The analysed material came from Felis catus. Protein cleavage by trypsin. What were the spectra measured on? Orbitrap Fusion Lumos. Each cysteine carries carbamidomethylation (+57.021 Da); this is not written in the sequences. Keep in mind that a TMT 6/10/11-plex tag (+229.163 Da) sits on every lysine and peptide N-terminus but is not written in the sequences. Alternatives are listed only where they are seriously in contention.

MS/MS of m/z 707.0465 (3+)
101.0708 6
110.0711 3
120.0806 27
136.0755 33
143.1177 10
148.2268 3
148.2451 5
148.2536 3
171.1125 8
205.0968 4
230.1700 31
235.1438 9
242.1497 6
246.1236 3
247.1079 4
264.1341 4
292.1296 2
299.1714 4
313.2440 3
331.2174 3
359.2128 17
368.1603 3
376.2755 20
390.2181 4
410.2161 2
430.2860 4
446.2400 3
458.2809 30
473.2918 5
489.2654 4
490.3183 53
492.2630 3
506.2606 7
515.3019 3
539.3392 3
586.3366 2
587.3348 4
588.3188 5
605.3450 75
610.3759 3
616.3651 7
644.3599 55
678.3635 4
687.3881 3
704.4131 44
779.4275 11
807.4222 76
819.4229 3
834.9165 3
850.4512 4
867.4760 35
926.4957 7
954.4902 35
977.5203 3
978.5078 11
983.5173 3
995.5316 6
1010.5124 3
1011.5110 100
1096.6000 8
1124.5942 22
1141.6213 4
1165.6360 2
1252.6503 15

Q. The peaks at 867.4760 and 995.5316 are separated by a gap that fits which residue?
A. A difference of 128.0556 is observed; it matches glutamine (Q), residue mass 128.0586.

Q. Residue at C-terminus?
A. K = lysine.

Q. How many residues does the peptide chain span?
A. 13 residues long.

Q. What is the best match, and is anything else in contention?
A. EVWYFGLQYVDNK
Probability: 99%

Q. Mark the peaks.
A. 101.0708 immonium Q; 120.0806 immonium F; 136.0755 immonium Y; 143.1177 internal GL-CO; 171.1125 internal GL; 205.0968 internal FG; 230.1700 whole tag; 242.1497 internal LQ; 264.1341 internal QY-CO; 292.1296 internal QY; 299.1714 internal GLQ; 331.2174 a1; 359.2128 b1; 368.1603 internal YFG; 376.2755 y1; 430.2860 a2; 446.2400 internal FGLQ; 458.2809 b2; 473.2918 y2-NH3; 489.2654 y6-H2O(2+); 490.3183 y2; 587.3348 y3-H2O; 588.3188 y3-NH3; 605.3450 y3; 616.3651 a3; 644.3599 b3; 687.3881 y4-NH3; 704.4131 y4; 779.4275 a4; 807.4222 b4; 850.4512 y5-NH3; 867.4760 y5; 926.4957 a5; 954.4902 b5; 977.5203 y6-H2O; 978.5078 y6-NH3; 983.5173 a6; 995.5316 y6; 1011.5110 b6; 1096.6000 a7; 1124.5942 b7; 1165.6360 y8; 1252.6503 b8

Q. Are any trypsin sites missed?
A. Missed sites: 0.

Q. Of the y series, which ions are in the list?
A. y1, y2, y3, y4, y5, y6 and y8.